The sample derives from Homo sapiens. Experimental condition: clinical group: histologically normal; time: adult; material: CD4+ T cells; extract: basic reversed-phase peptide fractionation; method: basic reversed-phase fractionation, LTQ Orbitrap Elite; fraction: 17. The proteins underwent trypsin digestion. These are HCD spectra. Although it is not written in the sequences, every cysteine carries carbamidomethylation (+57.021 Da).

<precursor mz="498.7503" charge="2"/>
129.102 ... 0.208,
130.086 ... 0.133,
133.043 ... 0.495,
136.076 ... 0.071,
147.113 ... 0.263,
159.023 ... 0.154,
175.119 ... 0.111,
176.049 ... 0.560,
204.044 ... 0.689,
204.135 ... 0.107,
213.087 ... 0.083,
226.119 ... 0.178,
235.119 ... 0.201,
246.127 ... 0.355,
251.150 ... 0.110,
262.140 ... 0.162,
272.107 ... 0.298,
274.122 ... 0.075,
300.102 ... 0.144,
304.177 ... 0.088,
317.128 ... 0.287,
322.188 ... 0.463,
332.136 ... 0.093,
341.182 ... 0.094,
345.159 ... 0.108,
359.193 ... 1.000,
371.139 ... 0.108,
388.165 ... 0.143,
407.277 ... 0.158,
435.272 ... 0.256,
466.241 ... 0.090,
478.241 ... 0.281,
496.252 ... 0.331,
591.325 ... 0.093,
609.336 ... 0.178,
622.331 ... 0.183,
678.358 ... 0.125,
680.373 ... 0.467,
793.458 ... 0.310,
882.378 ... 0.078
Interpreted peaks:
m/z 129.102: y1-H2O
m/z 130.086: y1-NH3
m/z 133.043: C(cam) immonium
m/z 147.113: y1
m/z 176.049: a1
m/z 204.044: b1
m/z 213.087: internal PD
m/z 235.119: internal HP
m/z 251.150: internal IH
m/z 262.140: y2
m/z 317.128: b2
m/z 322.188: internal AIH
m/z 341.182: y3-H2O
m/z 359.193: y3
m/z 388.165: b3
m/z 435.272: internal LAIH
m/z 478.241: y4-H2O
m/z 496.252: y4
m/z 591.325: y5-H2O
m/z 609.336: y5
m/z 680.373: y6
m/z 793.458: y7
Candidates:
- (+43.01)-CLAIHPDK, secure, 99%
Chemical formula: C42H69N13O13S; Matched intensity: 73%; Residues the ladder does not order: none